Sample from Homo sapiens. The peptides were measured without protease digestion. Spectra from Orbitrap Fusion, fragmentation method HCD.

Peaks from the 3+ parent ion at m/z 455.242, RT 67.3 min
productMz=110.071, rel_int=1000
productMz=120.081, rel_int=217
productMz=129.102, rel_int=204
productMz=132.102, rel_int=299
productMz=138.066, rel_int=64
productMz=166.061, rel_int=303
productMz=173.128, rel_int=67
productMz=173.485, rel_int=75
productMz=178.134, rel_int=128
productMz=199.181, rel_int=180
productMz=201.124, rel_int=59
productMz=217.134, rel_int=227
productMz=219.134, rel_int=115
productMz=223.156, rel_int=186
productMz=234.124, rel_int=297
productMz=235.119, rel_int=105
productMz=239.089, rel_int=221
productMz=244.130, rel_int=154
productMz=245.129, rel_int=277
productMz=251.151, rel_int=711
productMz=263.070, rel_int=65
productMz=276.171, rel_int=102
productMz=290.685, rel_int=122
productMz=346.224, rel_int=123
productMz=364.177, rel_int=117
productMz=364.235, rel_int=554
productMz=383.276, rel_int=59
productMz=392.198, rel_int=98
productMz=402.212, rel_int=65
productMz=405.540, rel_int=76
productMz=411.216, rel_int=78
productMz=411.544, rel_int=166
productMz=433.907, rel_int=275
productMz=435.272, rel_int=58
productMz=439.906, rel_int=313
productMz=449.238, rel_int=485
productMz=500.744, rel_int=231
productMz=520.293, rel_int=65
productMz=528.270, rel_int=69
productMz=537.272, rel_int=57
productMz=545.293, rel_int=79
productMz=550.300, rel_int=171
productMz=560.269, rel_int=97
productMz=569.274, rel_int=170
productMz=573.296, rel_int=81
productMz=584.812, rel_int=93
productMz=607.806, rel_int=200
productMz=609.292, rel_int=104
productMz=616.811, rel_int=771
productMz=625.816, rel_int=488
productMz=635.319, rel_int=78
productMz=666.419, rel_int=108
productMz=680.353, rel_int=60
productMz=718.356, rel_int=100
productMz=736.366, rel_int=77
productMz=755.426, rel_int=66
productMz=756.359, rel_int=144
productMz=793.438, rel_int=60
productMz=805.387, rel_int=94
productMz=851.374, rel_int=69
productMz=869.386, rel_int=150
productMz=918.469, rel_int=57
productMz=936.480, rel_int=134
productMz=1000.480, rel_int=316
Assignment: LLHPFFKDM(+15.99)SL
Estimated confidence: confident
Modifications: oxidation on M9; Formula: C65H98N14O16S; Calculated mass: 1362.7006 Da; Bonds covered: 7 of 10; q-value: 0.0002; From protein: Cell division cycle 7-related protein kinase (CDC7, O00311); Protein positions: 564-574; Observed mass: 1362.704 Da
Assignments:
productMz=110.071, rel_int=1000, assignment=Imm-H
productMz=120.081, rel_int=217, assignment=Imm-F
productMz=129.102, rel_int=204, assignment=?
productMz=132.102, rel_int=299, assignment=y1
productMz=138.066, rel_int=64, assignment=?
productMz=166.061, rel_int=303, assignment=?
productMz=173.128, rel_int=67, assignment=?
productMz=173.485, rel_int=75, assignment=?
productMz=178.134, rel_int=128, assignment=?
productMz=199.181, rel_int=180, assignment=a2
productMz=201.124, rel_int=59, assignment=y2-H2O
productMz=217.134, rel_int=227, assignment=internal-PF-CO
productMz=219.134, rel_int=115, assignment=y2
productMz=223.156, rel_int=186, assignment=internal-LH-CO
productMz=234.124, rel_int=297, assignment=?
productMz=235.119, rel_int=105, assignment=internal-HP
productMz=239.089, rel_int=221, assignment=?
productMz=244.130, rel_int=154, assignment=internal-KD
productMz=245.129, rel_int=277, assignment=internal-PF
productMz=251.151, rel_int=711, assignment=internal-LH
productMz=263.070, rel_int=65, assignment=internal-DM(+15.99)
productMz=276.171, rel_int=102, assignment=internal-FK
productMz=290.685, rel_int=122, assignment=?
productMz=346.224, rel_int=123, assignment=b3-H2O
productMz=364.177, rel_int=117, assignment=?
productMz=364.235, rel_int=554, assignment=b3
productMz=383.276, rel_int=59, assignment=?
productMz=392.198, rel_int=98, assignment=internal-PFF
productMz=402.212, rel_int=65, assignment=?
productMz=405.540, rel_int=76, assignment=?
productMz=411.216, rel_int=78, assignment=?
productMz=411.544, rel_int=166, assignment=?
productMz=433.907, rel_int=275, assignment=prec-CH4SO^3
productMz=435.272, rel_int=58, assignment=?
productMz=439.906, rel_int=313, assignment=?
productMz=449.238, rel_int=485, assignment=prec-H2O^3
productMz=500.744, rel_int=231, assignment=y8^2
productMz=520.293, rel_int=65, assignment=internal-PFFK
productMz=528.270, rel_int=69, assignment=?
productMz=537.272, rel_int=57, assignment=y9-CH4SO^2
productMz=545.293, rel_int=79, assignment=y5-CH4SO
productMz=550.300, rel_int=171, assignment=?
productMz=560.269, rel_int=97, assignment=y9-H2O^2
productMz=569.274, rel_int=170, assignment=y9^2
productMz=573.296, rel_int=81, assignment=b9^2
productMz=584.812, rel_int=93, assignment=?
productMz=607.806, rel_int=200, assignment=b10-H2O^2
productMz=609.292, rel_int=104, assignment=y5
productMz=616.811, rel_int=771, assignment=b10^2
productMz=625.816, rel_int=488, assignment=y10^2
productMz=635.319, rel_int=78, assignment=internal-PFFKD
productMz=666.419, rel_int=108, assignment=?
productMz=680.353, rel_int=60, assignment=?
productMz=718.356, rel_int=100, assignment=?
productMz=736.366, rel_int=77, assignment=?
productMz=755.426, rel_int=66, assignment=b6
productMz=756.359, rel_int=144, assignment=y6
productMz=793.438, rel_int=60, assignment=?
productMz=805.387, rel_int=94, assignment=?
productMz=851.374, rel_int=69, assignment=?
productMz=869.386, rel_int=150, assignment=?
productMz=918.469, rel_int=57, assignment=?
productMz=936.480, rel_int=134, assignment=y8-CH4SO
productMz=1000.480, rel_int=316, assignment=y8